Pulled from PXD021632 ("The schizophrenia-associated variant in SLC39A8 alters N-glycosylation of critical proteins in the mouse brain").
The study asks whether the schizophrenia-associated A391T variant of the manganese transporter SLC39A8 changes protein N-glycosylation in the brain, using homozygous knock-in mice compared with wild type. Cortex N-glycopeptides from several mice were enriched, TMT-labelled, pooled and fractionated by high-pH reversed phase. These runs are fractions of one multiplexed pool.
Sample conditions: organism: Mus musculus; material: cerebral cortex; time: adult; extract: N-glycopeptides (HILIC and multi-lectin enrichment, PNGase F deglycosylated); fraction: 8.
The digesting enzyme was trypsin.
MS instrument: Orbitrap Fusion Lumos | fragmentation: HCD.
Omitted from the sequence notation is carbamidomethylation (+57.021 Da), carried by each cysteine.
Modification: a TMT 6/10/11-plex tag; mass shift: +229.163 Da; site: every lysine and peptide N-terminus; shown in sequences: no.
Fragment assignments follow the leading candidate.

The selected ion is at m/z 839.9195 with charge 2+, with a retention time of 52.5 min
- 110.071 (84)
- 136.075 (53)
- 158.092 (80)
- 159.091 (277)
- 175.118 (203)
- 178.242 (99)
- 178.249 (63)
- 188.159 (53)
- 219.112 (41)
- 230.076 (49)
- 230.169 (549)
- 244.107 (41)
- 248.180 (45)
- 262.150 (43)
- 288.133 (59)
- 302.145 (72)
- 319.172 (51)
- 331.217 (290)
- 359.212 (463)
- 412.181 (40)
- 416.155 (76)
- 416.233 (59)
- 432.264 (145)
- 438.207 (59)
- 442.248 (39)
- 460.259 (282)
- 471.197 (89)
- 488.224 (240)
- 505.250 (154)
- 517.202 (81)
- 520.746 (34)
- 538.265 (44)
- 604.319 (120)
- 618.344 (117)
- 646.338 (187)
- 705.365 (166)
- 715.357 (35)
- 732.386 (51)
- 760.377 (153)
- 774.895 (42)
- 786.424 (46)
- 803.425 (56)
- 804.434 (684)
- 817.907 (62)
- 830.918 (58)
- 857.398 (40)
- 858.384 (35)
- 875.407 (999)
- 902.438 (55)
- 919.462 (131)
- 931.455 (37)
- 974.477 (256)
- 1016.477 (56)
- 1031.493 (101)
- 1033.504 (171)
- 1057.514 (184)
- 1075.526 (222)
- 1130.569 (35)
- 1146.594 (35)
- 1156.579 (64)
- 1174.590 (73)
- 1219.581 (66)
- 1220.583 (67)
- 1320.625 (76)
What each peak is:
  175.12 y1 +R
  262.15 y2 +S
  319.17 y3 +G
  505.25 y4 +W
  604.32 y5 +V
  705.37 y6 +T
  804.43 y7 +V
  919.46 y8 +N[Deamidated]
  1033.50 y9 +N
  1219.58 y10 +W
  1320.63 y11 +T
  359.21 b1 +E
  460.26 b2 +T
  646.34 b3 +W
  760.38 b4 +N
  875.41 b5 +N[Deamidated]
  974.48 b6 +V
  1075.53 b7 +T
  1174.59 b8 +V
  158.09 y1-NH3
  302.15 y3-NH3
  488.22 y4-NH3
  786.42 y7-H2O
  902.44 y8-NH3
  1016.48 y9-NH3
  442.25 b2-H2O
  857.40 b5-H2O
  858.38 b5-NH3
  1057.51 b7-H2O
  1156.58 b8-H2O
  331.22 a1
  432.26 a2
  618.34 a3
  732.39 a4
  1146.59 a8
  830.92 precursor-H2O++
  230.08 internal-NN[Deamidated]
  244.11 internal-WG
  288.13 internal-TW
  416.16 internal-WNN[Deamidated]
  517.20 internal-TWNN[Deamidated]
  159.09 imm W
  230.17 cleaved tag
  1220.58 y10 13C
First choice: ETWNN[Deamidated]VTVWGSR (confidence 99%)
Modifications: deamidation on N5
Formula: C72[13C]4H112N19[15N]O23
Precursor mass error: -4.1 ppm
Share of listed intensity explained: 87%
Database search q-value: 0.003
Order not fixed by the main ion series: none